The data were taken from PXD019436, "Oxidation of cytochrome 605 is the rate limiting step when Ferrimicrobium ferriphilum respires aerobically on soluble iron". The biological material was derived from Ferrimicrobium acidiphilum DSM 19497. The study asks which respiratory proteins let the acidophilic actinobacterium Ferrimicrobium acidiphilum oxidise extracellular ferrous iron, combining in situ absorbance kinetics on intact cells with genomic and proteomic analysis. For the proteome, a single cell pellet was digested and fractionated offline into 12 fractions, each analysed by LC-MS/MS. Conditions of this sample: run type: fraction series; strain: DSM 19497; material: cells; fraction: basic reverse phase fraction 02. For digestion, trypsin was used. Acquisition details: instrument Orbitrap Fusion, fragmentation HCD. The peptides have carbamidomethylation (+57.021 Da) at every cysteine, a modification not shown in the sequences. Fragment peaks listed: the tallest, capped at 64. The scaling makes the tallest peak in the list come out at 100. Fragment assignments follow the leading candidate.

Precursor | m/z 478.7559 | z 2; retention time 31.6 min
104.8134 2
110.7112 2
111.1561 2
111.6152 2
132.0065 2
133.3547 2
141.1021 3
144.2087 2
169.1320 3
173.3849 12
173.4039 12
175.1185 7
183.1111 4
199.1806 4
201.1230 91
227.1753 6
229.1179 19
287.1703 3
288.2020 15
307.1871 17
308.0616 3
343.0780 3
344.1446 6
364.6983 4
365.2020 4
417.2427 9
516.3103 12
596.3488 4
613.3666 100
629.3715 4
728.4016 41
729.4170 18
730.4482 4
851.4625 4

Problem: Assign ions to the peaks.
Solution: y5 613.3666; a2 201.1230; y6 728.4016; b2 229.1179; y5^2+ 307.1871; y2 288.2020; y4 516.3103; y3 417.2427; y1 175.1185; b3 344.1446; y6^2+ 364.6983

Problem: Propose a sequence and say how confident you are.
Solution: DIDPVEIR
Estimated probability: 99%
Close rivals: none in contention

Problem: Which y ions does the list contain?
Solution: y1, y2, y3, y4, y5 and y6.

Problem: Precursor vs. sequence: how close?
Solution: A theoretical m/z of 478.7560 puts the error at -0.2 ppm.